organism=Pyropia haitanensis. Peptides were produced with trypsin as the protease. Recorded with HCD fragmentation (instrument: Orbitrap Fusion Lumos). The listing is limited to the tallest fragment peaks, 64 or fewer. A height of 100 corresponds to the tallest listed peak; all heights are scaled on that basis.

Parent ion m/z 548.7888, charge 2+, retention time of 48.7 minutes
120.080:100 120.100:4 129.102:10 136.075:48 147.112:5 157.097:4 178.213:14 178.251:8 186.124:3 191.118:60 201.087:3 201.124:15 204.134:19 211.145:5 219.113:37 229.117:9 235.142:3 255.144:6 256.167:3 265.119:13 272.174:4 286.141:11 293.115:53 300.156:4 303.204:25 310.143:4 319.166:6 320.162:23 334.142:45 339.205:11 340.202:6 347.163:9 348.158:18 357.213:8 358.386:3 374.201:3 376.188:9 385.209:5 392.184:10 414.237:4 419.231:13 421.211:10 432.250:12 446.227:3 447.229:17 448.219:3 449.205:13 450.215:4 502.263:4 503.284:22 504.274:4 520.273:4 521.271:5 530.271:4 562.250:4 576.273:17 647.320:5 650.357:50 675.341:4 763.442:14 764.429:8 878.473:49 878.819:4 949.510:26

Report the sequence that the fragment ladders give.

Precursor (2+) at m/z 548.7888: neutral mass 1095.563 Da.

Reading from the C-terminal end, the y series starts at water plus a proton (19.018):
y1 147.112: +128.094 = K
y2 204.134: +57.022 = G
y3 303.204: +99.070 = V
y4 432.250: +129.046 = E
y5 503.284: +71.034 = A
y6 650.357: +147.073 = F
y7 763.442: +113.085 = L/I
y8 878.473: +115.031 = D
y9 949.510: +71.037 = A
Step from the final y ion to the whole peptide (MH+): 147.06 = F

b ions: N-terminus first, starting mass one proton (1.007):
b2 219.113: +218.106 = possibly A + F
b3 334.142: +115.029 = D
b4 447.229: +113.087 = L/I

Peptide match FADIFAEVGK; calc. mass 1095.560 Da. Telling L from I takes more than these masses.

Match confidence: confident
Interpreted peaks: 147.112 y1, 204.134 y2, 303.204 y3, 432.250 y4, 503.284 y5, 650.357 y6, 763.442 y7, 878.473 y8, 949.510 y9, 219.113 b2, 334.142 b3, 447.229 b4, 129.102 y1-H2O, 186.124 y2-H2O, 414.237 y4-H2O, 576.273 b5-H2O, 647.320 b6-H2O, 191.118 a2, 419.231 a4, 157.097 int. VG, 201.087 int. AE, 286.141 int. EVG, 300.156 int. ADI, 348.158 int. FAE, 376.188 int. DIF, 120.080 Imm-F